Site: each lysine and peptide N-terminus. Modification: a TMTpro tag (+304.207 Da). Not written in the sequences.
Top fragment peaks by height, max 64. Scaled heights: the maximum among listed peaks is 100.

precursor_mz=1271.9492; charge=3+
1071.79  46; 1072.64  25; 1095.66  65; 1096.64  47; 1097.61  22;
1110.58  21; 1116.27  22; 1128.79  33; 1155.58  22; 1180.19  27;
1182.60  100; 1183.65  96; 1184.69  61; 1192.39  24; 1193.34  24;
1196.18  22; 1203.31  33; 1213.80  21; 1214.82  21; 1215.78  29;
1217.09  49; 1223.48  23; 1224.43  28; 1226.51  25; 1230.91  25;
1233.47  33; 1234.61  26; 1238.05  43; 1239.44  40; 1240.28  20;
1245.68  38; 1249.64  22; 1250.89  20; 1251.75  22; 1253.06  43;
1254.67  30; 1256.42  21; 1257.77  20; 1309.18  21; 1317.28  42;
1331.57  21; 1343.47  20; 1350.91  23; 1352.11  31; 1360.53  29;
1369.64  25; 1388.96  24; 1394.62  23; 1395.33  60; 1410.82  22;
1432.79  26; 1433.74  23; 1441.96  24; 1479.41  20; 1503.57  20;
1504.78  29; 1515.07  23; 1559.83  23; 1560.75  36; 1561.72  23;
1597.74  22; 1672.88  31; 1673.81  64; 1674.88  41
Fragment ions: y7 = 1095.66 | y8 = 1182.60 | y17++ = 1071.79 | y19++ = 1192.39 | b11 = 1559.83 | b12 = 1672.88 | y7 M+1 = 1096.64
Ranked matches:
  VFAWGMGTNYQLGTGQDEDAWSPVEMMGK, probability 0.60
  another sequence or form, probability 0.40
Precursor neutral mass: 3812.826 Da

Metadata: The sample comes from Homo sapiens. Recorded for this sample: strain: HEK293T; material: cultured cells; extract: AHA-labelled newly synthesized proteins, streptavidin enrichment. Peptides were generated by digestion with trypsin. Precursors were fragmented using CID; instrument: Orbitrap Fusion Lumos. Fragments were measured at unit resolution, so match them within 0.5 m/z.